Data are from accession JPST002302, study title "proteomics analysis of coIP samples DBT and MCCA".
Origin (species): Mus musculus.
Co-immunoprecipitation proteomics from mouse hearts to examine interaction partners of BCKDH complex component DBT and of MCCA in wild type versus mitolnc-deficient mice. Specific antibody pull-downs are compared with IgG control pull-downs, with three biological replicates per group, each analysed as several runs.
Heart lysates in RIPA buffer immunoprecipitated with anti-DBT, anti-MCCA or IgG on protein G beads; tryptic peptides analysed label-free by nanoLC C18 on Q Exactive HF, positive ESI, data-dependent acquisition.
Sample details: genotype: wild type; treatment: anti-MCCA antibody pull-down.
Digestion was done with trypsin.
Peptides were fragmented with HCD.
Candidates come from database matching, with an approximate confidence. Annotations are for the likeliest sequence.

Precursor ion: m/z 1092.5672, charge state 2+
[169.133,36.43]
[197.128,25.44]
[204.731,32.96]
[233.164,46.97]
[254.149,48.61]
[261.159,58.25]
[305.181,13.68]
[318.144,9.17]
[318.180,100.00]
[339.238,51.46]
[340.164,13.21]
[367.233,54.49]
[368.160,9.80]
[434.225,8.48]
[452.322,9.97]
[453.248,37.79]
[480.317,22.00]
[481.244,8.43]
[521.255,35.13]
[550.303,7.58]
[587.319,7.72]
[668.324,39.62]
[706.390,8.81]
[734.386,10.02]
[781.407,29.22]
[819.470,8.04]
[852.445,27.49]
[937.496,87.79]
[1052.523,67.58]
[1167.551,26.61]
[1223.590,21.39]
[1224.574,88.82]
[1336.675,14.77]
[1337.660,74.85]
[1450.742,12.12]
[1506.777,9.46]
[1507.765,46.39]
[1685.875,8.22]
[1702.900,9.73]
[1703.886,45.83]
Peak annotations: 169.133 (PV-28 internal), 197.128 (PV internal), 233.164 (a2), 254.149 (PVG internal), 261.159 (b2), 305.181 (y3), 318.144 (GYP internal), 318.180 (b3), 367.233 (PVGI internal), 368.160 (FGY internal), 434.225 (y4), 453.248 (a4), 480.317 (PVGII internal), 481.244 (b4), 521.255 (y5), 668.324 (y6), 706.390 (a7), 734.386 (b7), 781.407 (y7), 852.445 (y17^2+), 937.496 (y9), 1052.523 (y10), 1167.551 (y11), 1224.574 (y12), 1337.660 (y13), 1450.742 (y14), 1507.765 (y15), 1685.875 (y17-18), 1703.886 (y17)
Proposed peptide: IFGYPVGIIGN[Deamidated]N[Deamidated]GVLFSESAK
How sure: 0.99
Alternatives: none in contention
PTMs: deamidation on N11 and deamidation on N12 | Molecular formula: C102H154N22O31 | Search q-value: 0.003 | Order not shown by the fragments: I1-F2, P5-V6, G13-V14, S19-K21